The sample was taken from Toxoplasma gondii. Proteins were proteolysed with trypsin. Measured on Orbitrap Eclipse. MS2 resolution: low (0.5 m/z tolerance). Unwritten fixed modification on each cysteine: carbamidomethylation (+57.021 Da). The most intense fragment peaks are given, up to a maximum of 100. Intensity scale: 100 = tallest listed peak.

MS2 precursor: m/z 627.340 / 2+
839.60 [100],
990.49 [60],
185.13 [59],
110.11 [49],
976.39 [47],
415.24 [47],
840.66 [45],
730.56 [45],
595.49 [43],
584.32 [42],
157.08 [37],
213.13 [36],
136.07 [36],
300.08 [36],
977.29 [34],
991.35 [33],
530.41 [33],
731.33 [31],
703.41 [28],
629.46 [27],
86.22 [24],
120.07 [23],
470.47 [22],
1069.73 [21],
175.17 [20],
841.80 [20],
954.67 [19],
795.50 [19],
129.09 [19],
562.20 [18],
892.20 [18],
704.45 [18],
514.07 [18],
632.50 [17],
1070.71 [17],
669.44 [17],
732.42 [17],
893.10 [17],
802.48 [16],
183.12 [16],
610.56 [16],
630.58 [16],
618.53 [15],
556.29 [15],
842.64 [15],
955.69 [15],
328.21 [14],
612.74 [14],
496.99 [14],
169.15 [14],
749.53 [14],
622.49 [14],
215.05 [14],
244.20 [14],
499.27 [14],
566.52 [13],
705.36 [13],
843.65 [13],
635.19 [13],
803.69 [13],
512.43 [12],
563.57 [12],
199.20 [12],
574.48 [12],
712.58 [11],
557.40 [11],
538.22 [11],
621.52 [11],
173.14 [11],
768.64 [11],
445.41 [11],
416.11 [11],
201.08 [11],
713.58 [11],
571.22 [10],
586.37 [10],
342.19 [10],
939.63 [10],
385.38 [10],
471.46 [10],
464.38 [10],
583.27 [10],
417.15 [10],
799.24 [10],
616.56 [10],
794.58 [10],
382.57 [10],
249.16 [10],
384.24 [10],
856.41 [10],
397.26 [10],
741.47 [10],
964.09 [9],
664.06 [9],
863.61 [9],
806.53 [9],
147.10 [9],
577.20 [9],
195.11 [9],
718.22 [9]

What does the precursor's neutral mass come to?
By the relation M = (m/z − 1.00728) × 2, M is 1252.665 Da.

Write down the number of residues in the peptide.
The peptide has 11 residues.

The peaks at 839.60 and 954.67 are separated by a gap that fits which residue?
The difference is 115.07, which corresponds to aspartate (D), residue mass 115.03.

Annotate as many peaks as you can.
| m/z | ion |
|---|---|
| 839.60 | y7 |
| 185.13 | b2 |
| 415.24 | b4 |
| 840.66 | y7 iso1 |
| 584.32 | y10 2+ |
| 157.08 | a2 or y1-H2O |
| 300.08 | b3 |
| 530.41 | y4 |
| 629.46 | y5 |
| 86.22 | immonium L/I |
| 1069.73 | y9 |
| 175.17 | y1 |
| 954.67 | y8 |
| 1070.71 | y9 iso1 |
| 618.53 | p-H2O 2+ |
| 955.69 | y8 iso1 |
| 416.11 | b4 iso1 |
| 397.26 | b4-H2O |

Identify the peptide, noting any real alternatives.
{"SPDDPLVILER": 0.99}